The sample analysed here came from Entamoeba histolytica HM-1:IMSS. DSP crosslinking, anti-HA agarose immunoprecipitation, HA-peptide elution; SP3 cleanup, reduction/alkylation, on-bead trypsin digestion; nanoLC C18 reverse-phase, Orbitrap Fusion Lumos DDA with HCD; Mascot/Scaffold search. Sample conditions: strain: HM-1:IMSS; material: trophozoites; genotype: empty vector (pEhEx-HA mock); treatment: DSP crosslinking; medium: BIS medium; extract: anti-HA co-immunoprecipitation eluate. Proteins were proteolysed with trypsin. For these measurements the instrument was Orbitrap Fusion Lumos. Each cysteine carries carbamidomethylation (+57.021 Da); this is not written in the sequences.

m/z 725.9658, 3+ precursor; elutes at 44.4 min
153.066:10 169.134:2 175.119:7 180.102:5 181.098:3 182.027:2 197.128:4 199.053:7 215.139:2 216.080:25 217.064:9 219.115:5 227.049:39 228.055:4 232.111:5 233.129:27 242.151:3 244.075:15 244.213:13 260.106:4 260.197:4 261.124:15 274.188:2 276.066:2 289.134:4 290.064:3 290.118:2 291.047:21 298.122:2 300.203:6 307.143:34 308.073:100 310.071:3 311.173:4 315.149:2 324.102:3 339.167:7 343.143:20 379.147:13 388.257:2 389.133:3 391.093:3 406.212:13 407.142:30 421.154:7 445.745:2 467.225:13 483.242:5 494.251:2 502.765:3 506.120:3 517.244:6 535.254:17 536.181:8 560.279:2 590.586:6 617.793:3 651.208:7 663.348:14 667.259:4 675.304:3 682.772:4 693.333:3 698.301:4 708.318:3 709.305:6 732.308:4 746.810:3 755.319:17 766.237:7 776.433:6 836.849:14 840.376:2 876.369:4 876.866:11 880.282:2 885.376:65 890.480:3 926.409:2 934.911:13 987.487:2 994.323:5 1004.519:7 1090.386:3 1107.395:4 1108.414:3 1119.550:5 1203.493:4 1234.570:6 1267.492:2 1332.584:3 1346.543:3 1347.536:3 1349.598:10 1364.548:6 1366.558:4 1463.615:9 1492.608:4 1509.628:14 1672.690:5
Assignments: [(307.143, "y2 +CK"), (406.212, "y3 +V"), (535.254, "y4 +E"), (663.348, "y5 +K"), (776.433, "y6 +L"), (890.480, "y7 +N"), (445.745, "y7++"), (1004.519, "y8 +N"), (502.765, "y8++"), (1119.550, "y9 +D"), (560.279, "y9++"), (1234.570, "y10 +D"), (617.793, "y10++"), (1349.598, "y11 +D"), (675.304, "y11++"), (1509.628, "y12 +C"), (755.319, "y12++"), (1672.690, "y13 +Y"), (836.849, "y13++"), (885.376, "y14++ +P"), (590.586, "y14+++"), (934.911, "y15++ +V"), (308.073, "b2 +CM[Oxidation]"), (407.142, "b3 +V"), (667.259, "b5 +PY"), (289.134, "y2-H2O"), (290.118, "y2-NH3"), (517.244, "y4-H2O"), (987.487, "y8-NH3"), (494.251, "y8-NH3++"), (1332.584, "y11-NH3"), (1492.608, "y12-NH3"), (746.810, "y12-NH3++"), (876.369, "y14-H2O++"), (876.866, "y14-NH3++"), (244.075, "b2-CH4SO"), (290.064, "b2-H2O"), (343.143, "b3-CH4SO"), (389.133, "b3-H2O"), (379.147, "a3"), (169.134, "internal VP-CO"), (197.128, "internal VP"), (232.111, "internal VC-CO"), (233.129, "internal PY-CO"), (260.106, "internal VC"), (261.124, "internal PY"), (276.066, "internal CD"), (324.102, "internal YC"), (391.093, "internal CDD"), (421.154, "internal PYC"), (506.120, "internal CDDD"), (536.181, "internal PYCD"), (651.208, "internal PYCDD"), (766.237, "internal PYCDDD")]
Proposed sequence: CM[Oxidation]VPYCDDDNNLKEVCK - very strong, 99%
PTMs: oxidation on M2
Elemental formula: C87H138N24O33S4
Calculated monoisotopic mass: 2174.8741 Da
Error: +0.7 ppm
Share of listed intensity explained: 68%
From protein: Galactose/N-acetyl-D-galactosamine lectin heavy subunit 2 (hgl2, P23502)
Organism: Entamoeba histolytica
Stretches of unproven order: C1-M2, C16-K17